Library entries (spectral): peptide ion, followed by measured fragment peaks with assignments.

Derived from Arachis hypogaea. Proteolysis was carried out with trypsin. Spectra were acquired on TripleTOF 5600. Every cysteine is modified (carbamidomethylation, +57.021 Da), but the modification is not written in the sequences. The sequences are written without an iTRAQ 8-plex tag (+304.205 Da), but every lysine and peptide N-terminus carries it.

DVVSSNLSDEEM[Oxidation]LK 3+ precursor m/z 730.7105
110.077 27
136.081 19
143.110 19
145.100 19
161.098 16
163.109 24
169.100 18
201.180 53
203.189 27
213.084 16
219.187 16
219.199 43
221.197 22
245.083 17
259.085 16
305.210 32 = cleaved tag
318.112 11
319.186 11
322.234 11
323.221 20
340.182 11
343.153 11
359.165 16
376.252 11
419.246 11
420.235 62 = b1+
431.233 11
434.250 19
451.315 100 = y1+
477.248 16
519.299 48 = b2+
519.333 16
522.357 13
547.326 10
548.353 11
549.373 11
564.400 37 = y2+
618.368 52 = b3+
619.415 13
630.389 14
636.377 11
665.367 14
687.369 16
694.382 13
705.396 24 = b4+
711.453 11
717.372 11
743.349 15
744.406 12
774.428 31 = b5-H2O+
776.460 12
792.432 19 = b5+
807.405 14
834.422 13
905.470 11
906.451 24
906.497 43
951.487 11 = y5-H2O+
1019.547 35 = b7+
1028.521 11
1066.510 11 = y6-H2O+
1171.564 16 = y7+
1203.620 8 = b9-H2O+
1461.700 13 = b11-H2O+
Estimated confidence: 0.99

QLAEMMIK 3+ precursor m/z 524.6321
104.057 11
110.074 14
130.066 9
130.089 6
132.085 5
136.078 7
141.097 5
143.105 11
145.104 12
147.112 9
159.094 36
201.182 36
203.185 11
205.188 6
215.122 6
219.195 35
221.193 7
223.204 5
305.209 20 = cleaved tag
321.212 4
322.239 5
323.224 6
418.295 11
420.235 58
420.254 19
433.264 26 = b1+
433.290 5
451.314 100 = y1+
451.329 29
452.326 8
491.312 7
517.355 8
519.294 24
519.310 19
519.329 7
546.354 20 = b2+
564.380 9
564.397 21 = y2+
564.415 7
565.408 6
617.387 10 = b3+
621.414 17
621.440 6
695.430 6 = y3+
705.366 5
705.401 6
706.376 6
738.364 6
746.408 24
746.438 18 = b4+
777.421 5
777.446 6
791.434 5
819.415 17
819.441 7
820.407 7
820.463 5
877.468 7 = b5+
878.453 6
914.497 11
1008.488 7 = b6+
1027.588 5
1193.674 5
1476.756 6
Estimated confidence: 0.99